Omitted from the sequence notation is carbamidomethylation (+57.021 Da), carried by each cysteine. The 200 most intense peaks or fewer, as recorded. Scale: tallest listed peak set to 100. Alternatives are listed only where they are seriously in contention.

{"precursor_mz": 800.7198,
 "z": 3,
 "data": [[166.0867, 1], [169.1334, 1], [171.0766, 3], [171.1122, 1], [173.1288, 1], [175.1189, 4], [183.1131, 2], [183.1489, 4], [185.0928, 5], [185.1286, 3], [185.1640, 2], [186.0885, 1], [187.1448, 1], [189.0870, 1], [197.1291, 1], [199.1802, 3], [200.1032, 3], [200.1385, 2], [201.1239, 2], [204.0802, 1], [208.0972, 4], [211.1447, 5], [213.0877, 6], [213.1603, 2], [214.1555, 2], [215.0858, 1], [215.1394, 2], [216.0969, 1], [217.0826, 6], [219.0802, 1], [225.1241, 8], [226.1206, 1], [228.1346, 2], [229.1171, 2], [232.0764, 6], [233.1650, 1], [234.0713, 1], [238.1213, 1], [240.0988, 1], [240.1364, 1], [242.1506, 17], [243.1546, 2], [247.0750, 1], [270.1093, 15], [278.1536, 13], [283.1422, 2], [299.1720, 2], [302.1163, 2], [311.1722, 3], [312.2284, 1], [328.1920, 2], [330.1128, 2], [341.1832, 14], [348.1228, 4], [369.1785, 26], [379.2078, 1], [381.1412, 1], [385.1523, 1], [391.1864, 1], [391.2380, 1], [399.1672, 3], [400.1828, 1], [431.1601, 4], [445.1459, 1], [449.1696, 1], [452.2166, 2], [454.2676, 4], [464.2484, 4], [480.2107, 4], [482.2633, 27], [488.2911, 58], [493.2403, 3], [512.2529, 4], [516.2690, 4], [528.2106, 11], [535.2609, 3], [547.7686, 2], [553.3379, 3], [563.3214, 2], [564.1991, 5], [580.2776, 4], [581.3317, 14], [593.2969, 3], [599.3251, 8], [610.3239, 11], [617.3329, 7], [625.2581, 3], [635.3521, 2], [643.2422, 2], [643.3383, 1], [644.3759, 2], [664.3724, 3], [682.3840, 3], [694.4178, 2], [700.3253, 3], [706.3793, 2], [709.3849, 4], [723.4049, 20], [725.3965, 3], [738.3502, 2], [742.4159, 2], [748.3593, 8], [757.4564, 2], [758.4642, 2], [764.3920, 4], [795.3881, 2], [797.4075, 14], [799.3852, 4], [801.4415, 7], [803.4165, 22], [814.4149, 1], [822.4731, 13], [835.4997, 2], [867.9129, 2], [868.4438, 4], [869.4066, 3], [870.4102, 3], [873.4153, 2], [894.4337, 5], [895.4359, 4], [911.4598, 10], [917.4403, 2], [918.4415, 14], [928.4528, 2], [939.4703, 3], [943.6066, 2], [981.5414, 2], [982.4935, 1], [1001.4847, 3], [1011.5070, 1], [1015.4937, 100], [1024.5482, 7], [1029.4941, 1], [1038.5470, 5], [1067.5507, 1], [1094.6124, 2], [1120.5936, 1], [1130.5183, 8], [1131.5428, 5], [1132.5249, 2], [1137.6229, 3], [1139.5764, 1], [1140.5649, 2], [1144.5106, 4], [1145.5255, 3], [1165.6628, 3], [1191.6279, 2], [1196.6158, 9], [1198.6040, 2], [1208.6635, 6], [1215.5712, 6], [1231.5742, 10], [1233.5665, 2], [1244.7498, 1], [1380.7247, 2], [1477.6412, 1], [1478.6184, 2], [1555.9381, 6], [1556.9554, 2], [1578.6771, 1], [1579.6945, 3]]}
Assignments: [(278.1536, "y_2+ +MK"), (391.2380, "y_3+ +I"), (488.2911, "y_4+ +P"), (617.3329, "y_5+ +E"), (803.4165, "y_6+ +W"), (918.4415, "y_7+ +D"), (1015.4937, "y_8+ +P"), (1130.5183, "y_9+ +D"), (1231.5742, "y_10+ +T"), (1477.6412, "y_12+ +DM"), (1578.6771, "y_13+ +T"), (242.1506, "b_2+ +IQ"), (610.3239, "b_6+"), (723.4049, "b_7+ +L"), (822.4731, "b_8+ +V"), (1038.5470, "b_10+ +TD"), (599.3251, "y_5-H2O+"), (225.1241, "b_2-NH3+"), (493.2403, "b_5-H2O+"), (593.2969, "b_6-NH3+"), (706.3793, "b_7-NH3+"), (214.1555, "a_2+"), (173.1288, "int VT-CO"), (183.1131, "int VT-H2O"), (183.1489, "int PI-CO"), (185.0928, "int DP-CO"), (185.1640, "int VL-CO"), (189.0870, "int TD-CO"), (201.1239, "int VT"), (211.1447, "int PI"), (213.0877, "int DP"), (213.1603, "int VL"), (217.0826, "int TD"), (219.0802, "int DM-CO"), (226.1206, "int QP"), (247.0750, "int DM"), (270.1093, "int PGD"), (283.1422, "int QPG"), (302.1163, "int DW"), (312.2284, "int VLV"), (330.1128, "int TDM-H2O"), (348.1228, "int TDM"), (369.1785, "int PGDV"), (399.1672, "int PDW"), (431.1601, "int DWE"), (449.1696, "int TDMT"), (482.2633, "int PGDVL"), (528.2106, "int PDWE"), (581.3317, "int PGDVLV"), (738.3502, "int PDWEPI"), (243.1546, "b_2+ isotope")]
Proposed peptide: IQPGDVLVTDMTDPDWEPIMK [near certain, 99%]
Calculated mass: 2399.1389 Da | Backbone bonds with an ion: 15 of 20 | Measured neutral mass: 2399.138 Da

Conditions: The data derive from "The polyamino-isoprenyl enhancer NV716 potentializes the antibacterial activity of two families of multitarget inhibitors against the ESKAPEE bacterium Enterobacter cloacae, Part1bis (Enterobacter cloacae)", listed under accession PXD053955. This one is from Enterobacter cloacae. Sample conditions: strain: ATCC 23355; material: cell lysate; extract: streptavidin enrichment of click-labelled proteins. The digest was prepared with trypsin. Measured on Q Exactive Plus. Fragment peaks have been charge-reduced to 1+ wherever their charge could be determined.